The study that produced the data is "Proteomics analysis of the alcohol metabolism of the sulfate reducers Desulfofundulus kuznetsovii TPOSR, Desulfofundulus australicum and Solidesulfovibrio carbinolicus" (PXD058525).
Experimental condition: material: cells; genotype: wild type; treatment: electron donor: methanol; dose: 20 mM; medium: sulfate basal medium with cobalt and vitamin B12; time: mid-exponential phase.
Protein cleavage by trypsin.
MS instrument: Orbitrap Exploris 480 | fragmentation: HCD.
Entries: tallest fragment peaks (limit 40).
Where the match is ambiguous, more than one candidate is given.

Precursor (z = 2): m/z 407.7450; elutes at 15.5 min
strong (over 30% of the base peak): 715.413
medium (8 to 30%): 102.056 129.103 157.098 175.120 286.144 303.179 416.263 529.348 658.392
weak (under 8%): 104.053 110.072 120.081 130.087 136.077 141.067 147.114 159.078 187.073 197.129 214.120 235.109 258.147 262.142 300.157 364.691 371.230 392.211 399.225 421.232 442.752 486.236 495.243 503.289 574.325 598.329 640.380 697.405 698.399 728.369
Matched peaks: 102.06: immonium E, 129.10: a2, 157.10: b2, 159.08: int(GE-28), 175.12: y1, 187.07: int(GE), 258.15: a3, 286.14: b3, 300.16: int(GEL), 303.18: y2, 371.23: a4, 399.23: b4, 416.26: y3, 529.35: y4, 640.38: y5-18, 658.39: y5, 697.41: y6-18, 715.41: y6
Best hit: VGELIQR
Probability correct: 99%
Elemental formula: C35H63N11O11 | Mass error: +5.6 ppm | Matched intensity: 82% | Backbone bonds with an ion: 6 of 6 | Residues the ladder does not order: none